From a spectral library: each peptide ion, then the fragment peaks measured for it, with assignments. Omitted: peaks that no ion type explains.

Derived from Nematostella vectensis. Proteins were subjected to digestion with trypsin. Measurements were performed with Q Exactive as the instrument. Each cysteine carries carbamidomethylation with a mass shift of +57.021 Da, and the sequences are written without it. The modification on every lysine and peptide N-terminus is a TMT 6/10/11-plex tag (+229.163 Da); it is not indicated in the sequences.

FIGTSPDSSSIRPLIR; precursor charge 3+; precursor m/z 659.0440
112.087 / 80 imm. R-17
120.081 / 232 imm. F
158.092 / 91 y1-17
175.118 / 866 y1
185.091 / 63 internal-SP
213.086 / 189 internal-PD
230.169 / 999 intact tag
300.118 / 106 internal-SPD
349.242 / 150 a1
377.237 / 375 b1
462.324 / 62 a2
490.321 / 181 b2
498.338 / 278 y4
547.341 / 133 b3
620.395 / 58 a4
630.380 / 51 b4-18
637.411 / 135 y5-17
648.388 / 220 b4
707.426 / 70 a5
717.409 / 91 b5-18
735.420 / 252 b5
750.493 / 96 y6-17
837.527 / 115 y7-17
924.562 / 100 y8-17
947.499 / 237 b7
1010.607 / 95 y9-18
1011.591 / 105 y9-17
1028.617 / 809 y9
1126.615 / 88 y10-17
1223.669 / 133 y11-17
1240.694 / 108 y11
1485.800 / 130 y14
1598.885 / 125 y15
1659.917 / 62 a14
1687.915 / 89 b14
Certainty: 0.99

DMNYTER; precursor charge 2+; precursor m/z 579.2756
102.055 / 96 imm. E
112.087 / 141 imm. R-17
136.075 / 562 imm. Y
158.092 / 156 y1-17
175.118 / 999 y1
203.102 / 35 internal-TE-28
230.169 / 428 intact tag
231.097 / 64 internal-TE
287.134 / 43 y2-17
345.195 / 207 b1
448.242 / 34 a2
476.237 / 121 b2
551.244 / 29 y4-17
568.269 / 30 y4
590.278 / 430 b3
665.286 / 48 y5-17
682.312 / 49 y5
725.347 / 146 a4
753.340 / 269 b4
813.353 / 378 y6
826.393 / 31 a5
836.377 / 71 b5-18
854.385 / 128 b5
955.435 / 45 a6
983.433 / 98 b6
Certainty: 0.99

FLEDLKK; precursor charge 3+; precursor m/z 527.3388
120.080 / 87 imm. F
230.169 / 999 intact tag
349.241 / 122 a1
376.274 / 241 y1
377.237 / 237 b1
490.321 / 107 b2
521.333 / 28 parent-18(3+)
602.386 / 265 y6(2+)
619.362 / 98 b3
733.528 / 88 y2
734.388 / 516 b4
846.614 / 964 y3
847.472 / 58 b5
961.641 / 175 y4
1090.681 / 125 y5
1204.721 / 84 b6
Certainty: 0.95

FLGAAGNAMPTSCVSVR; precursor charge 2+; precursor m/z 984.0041
104.053 / 41 imm. M
112.087 / 36 imm. R-17
120.080 / 64 imm. F
158.092 / 56 y1-17
172.071 / 34 internal-GN
175.118 / 492 y1
187.107 / 41 internal-VS
199.107 / 42 internal-PT
230.169 / 999 intact tag
274.186 / 48 y2
344.192 / 46 y3-17
349.242 / 351 a1
361.218 / 77 y3
377.237 / 804 b1
446.169 / 49 internal-PTSC
460.286 / 43 y4
462.326 / 118 a2
490.320 / 323 b2
545.237 / 45 internal-PTSCV
547.342 / 293 b3
590.384 / 113 a4
618.378 / 314 b4
620.315 / 41 y5
661.420 / 41 a5
689.415 / 171 b5
707.347 / 39 y6
746.436 / 86 b6
860.479 / 190 b7
888.421 / 54 y8-17
903.521 / 34 a8
905.446 / 257 y8
931.515 / 317 b8
1036.487 / 70 y9
1062.556 / 231 b9
1107.523 / 53 y10
1278.588 / 114 y12
1349.625 / 84 y13
1420.664 / 39 y14
1477.682 / 142 y15
1590.767 / 79 y16
Certainty: 0.99

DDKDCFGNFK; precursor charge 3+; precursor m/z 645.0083
120.081 / 103 imm. F
133.043 / 30 imm. C(cam)
230.169 / 999 intact tag
345.196 / 152 b1
376.274 / 304 y1
409.244 / 30 b3(2+)
460.222 / 227 b2
523.342 / 146 y2
637.386 / 67 y3
639.000 / 57 parent-18(3+)
648.817 / 100 b7(2+)
694.406 / 199 y4
841.475 / 95 y5
932.506 / 641 b4
1001.504 / 209 y6
1064.541 / 87 a5
1092.534 / 129 b5
1116.526 / 51 y7
1211.611 / 129 a6
1239.604 / 54 b6
1410.666 / 170 b8
1473.787 / 211 y8
1529.738 / 81 a9
1557.730 / 47 b9
1588.814 / 154 y9
Certainty: 0.99

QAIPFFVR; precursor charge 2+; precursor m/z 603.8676
112.087 / 87 imm. R-17
120.081 / 629 imm. F
157.108 / 28 y1-18
158.092 / 161 y1-17
175.119 / 925 y1
217.133 / 101 internal-PF-28
219.149 / 88 internal-FV-28
230.170 / 518 intact tag
245.128 / 195 internal-PF
247.144 / 72 internal-FV
274.187 / 62 y2
330.233 / 188 a1
358.228 / 338 b1
392.196 / 222 internal-PFF
401.270 / 82 a2
404.228 / 125 y3-17
421.255 / 41 y3
429.265 / 646 b2
491.264 / 63 internal-PFFV
514.354 / 116 a3
542.349 / 999 b3
568.323 / 22 y4
639.401 / 32 b4
648.349 / 205 y5-17
665.375 / 367 y5
758.475 / 85 a5
778.459 / 112 y6
786.469 / 448 b5
849.496 / 323 y7
905.542 / 91 a6
933.537 / 170 b6
Certainty: 0.90